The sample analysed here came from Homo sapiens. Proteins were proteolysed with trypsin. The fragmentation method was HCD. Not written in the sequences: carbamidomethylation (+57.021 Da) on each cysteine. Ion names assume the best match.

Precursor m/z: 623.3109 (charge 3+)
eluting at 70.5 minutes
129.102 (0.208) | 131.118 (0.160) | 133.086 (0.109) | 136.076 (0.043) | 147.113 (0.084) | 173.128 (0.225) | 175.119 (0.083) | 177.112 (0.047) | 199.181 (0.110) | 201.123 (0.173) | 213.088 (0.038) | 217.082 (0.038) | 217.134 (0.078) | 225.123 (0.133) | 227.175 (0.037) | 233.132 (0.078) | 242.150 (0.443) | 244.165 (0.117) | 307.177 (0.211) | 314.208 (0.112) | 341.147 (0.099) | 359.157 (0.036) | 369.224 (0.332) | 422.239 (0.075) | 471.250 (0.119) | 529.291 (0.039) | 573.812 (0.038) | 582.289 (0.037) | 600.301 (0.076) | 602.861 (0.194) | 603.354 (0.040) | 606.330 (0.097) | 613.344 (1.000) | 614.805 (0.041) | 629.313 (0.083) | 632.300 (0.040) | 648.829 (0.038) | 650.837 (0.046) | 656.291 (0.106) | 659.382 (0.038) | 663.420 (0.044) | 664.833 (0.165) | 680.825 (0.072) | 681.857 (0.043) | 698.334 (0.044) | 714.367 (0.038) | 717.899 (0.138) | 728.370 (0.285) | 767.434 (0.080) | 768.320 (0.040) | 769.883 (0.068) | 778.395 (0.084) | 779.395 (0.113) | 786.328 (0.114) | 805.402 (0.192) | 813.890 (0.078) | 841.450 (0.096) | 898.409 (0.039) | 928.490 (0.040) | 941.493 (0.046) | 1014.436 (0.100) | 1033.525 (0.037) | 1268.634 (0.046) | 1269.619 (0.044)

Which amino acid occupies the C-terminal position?
Arginine, symbol R.

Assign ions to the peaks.
y1 +R = 175.119, y3 +PP = 369.224, y5 +PF = 613.344, y5^2+ = 307.177, y6 +D = 728.370, y7 +L = 841.450, y8 +S = 928.490, y11 +PEN = 1268.634, y15^2+ = 813.890, b2 +LQ = 242.150, b6 = 600.301, b2-NH3 = 225.123, b6-H2O = 582.289, internal SL-CO = 173.128, internal SL = 201.123, internal DP = 213.088, internal PEN = 341.147, internal PSSS = 359.157, internal PENSLD = 656.291

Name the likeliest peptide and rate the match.
LQPSSSPENSLDPFPPR (very high)

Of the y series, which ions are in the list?
y1, y3, y5, y6, y7, y8, y11 and y15.